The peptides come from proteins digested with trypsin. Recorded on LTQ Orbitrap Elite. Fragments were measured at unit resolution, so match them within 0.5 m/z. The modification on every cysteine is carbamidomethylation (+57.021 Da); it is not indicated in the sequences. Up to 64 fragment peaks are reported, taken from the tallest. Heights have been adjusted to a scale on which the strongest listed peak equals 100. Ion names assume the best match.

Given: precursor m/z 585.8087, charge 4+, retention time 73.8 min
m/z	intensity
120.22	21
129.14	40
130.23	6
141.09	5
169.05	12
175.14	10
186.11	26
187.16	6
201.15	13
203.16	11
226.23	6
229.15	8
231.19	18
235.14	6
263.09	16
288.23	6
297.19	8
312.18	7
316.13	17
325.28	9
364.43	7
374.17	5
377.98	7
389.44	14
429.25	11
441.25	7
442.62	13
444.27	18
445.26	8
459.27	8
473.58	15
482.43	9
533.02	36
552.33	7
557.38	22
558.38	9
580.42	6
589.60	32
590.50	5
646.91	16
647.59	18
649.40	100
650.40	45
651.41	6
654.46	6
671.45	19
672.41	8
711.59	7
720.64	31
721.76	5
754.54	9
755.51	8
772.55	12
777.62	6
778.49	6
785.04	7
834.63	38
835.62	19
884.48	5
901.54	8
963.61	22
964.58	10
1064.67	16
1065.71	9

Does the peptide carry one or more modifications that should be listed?
No, nothing to report.

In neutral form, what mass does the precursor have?
That works out to 2339.206 Da: (m/z − 1.00728) × 4.

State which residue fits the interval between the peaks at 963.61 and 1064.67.
The peaks are 101.06 apart, matching threonine (T) with residue mass 101.05.

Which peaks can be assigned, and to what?
| m/z | ion |
|---|---|
| 175.14 | y1 +R |
| 288.23 | y2 +I |
| 552.33 | y4 +YT |
| 649.40 | y5 +P |
| 325.28 | y5^2+ |
| 777.62 | y6 +K |
| 834.63 | y7 +G |
| 963.61 | y8 +E |
| 482.43 | y8^2+ |
| 1064.67 | y9 +T |
| 533.02 | y9^2+ |
| 589.60 | y10^2+ +L |
| 646.91 | y11^2+ +D |
| 720.64 | y12^2+ +F |
| 785.04 | y13^2+ +E |
| 226.23 | b2 +KP |
| 297.19 | b3 +A |
| 444.27 | b4 +F |
| 557.38 | b5 +L |
| 671.45 | b6 +N |
| 772.55 | b7 +T |
| 901.54 | b8 +E |
| 580.42 | y10-H2O^2+ |
| 711.59 | y12-H2O^2+ |
| 654.46 | b6-NH3 |
| 884.48 | b8-NH3 |
| 389.44 | y3 or y6^2+ |
| 120.22 | imm. F |
| 558.38 | b5 isotope |
| 650.40 | y5 isotope |
| 672.41 | b6 isotope |
| 964.58 | y8 isotope |
| 1065.71 | y9 isotope |

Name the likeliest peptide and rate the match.
1. KPAFLNTEFDLTEGKPYTIR, 99%

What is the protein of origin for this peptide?
Yeast cell wall synthesis Kre9/Knh1-like N-terminal domain-containing protein (FOXG_00537, A0A0J9U5T6), residues 18 to 37.

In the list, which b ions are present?
b2, b3, b4, b5, b6, b7 and b8.

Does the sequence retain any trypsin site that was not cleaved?
Count: 0.